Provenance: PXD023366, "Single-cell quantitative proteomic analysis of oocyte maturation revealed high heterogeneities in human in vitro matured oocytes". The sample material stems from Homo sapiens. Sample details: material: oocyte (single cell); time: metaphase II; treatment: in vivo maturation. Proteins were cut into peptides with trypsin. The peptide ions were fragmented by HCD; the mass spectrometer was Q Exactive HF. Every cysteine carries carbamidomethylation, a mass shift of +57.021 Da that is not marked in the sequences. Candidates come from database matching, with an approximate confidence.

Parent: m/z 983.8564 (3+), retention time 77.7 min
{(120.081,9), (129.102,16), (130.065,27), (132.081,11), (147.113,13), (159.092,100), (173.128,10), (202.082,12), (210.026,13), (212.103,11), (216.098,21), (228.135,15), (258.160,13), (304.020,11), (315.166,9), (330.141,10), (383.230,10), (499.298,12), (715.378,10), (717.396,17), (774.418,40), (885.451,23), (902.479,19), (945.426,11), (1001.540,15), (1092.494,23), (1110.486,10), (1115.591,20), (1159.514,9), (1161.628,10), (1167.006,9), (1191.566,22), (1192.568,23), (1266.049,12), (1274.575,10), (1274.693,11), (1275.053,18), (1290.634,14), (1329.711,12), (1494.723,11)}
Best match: KVIFSEEITNLSQMTLNVQGPSCILK, 90%
Chemical formula: C129H217N33O41S2; Calculated mass: 2948.5351 Da; Precursor error: +4.2 ppm; Explained intensity: 32%; Source protein: Inactive protein-arginine deiminase type-6 (PADI6, Q6TGC4); Residues: 179-204; Taxon: Homo sapiens; Residues the ladder does not order: K1-N10, S12-M14, T15-L16, P21-L25
Fragment assignments:
mz,ion
120.081,immonium F
129.102,y(1)-H2O
147.113,y(1)
315.166,internal NLS
717.396,y(6)
774.418,y(7)
885.451,y(8)-NH3
902.479,y(8)
1001.540,y(9)
1115.591,y(10)
1161.628,b(10)
1274.693,b(11)
1329.711,y(12)